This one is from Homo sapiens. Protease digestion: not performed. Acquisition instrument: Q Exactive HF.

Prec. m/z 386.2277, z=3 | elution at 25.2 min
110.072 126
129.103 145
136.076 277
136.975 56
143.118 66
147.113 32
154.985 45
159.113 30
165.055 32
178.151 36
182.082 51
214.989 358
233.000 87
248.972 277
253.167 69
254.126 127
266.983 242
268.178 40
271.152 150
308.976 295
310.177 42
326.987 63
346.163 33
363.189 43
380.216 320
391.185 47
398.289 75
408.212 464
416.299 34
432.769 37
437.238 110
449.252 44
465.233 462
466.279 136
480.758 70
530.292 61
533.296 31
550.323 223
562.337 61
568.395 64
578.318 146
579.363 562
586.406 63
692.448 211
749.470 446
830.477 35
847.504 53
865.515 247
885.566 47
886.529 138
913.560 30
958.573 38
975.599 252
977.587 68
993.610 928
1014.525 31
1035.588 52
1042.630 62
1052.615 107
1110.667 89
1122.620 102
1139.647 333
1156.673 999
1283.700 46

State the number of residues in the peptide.
9 residues.

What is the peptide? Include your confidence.
  NRHGLIRKY 0.99

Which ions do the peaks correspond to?
precursor at 1156.673, y4 at 579.363, b3 at 408.212, b4 at 465.233, y6 at 749.470, a3 at 380.216, Y immonium at 136.076, b8 at 975.599, a5 at 550.323, y5 at 692.448, b2 at 271.152, b5 at 578.318, y7 at 886.529, y3 at 466.279, b2-NH3 at 254.126, H immonium at 110.072, a4 at 437.238, internal IRK at 398.289, y8 at 1042.630, y4-NH3 at 562.337, b7 at 847.504, y1 at 182.082, b3-NH3 at 391.185, y3-NH3 at 449.252, y2 at 310.177, b8-NH3 at 958.573, b7-NH3 at 830.477

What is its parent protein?
Small ribosomal subunit protein uS14 (RPS29, P62273), residues 26 to 34.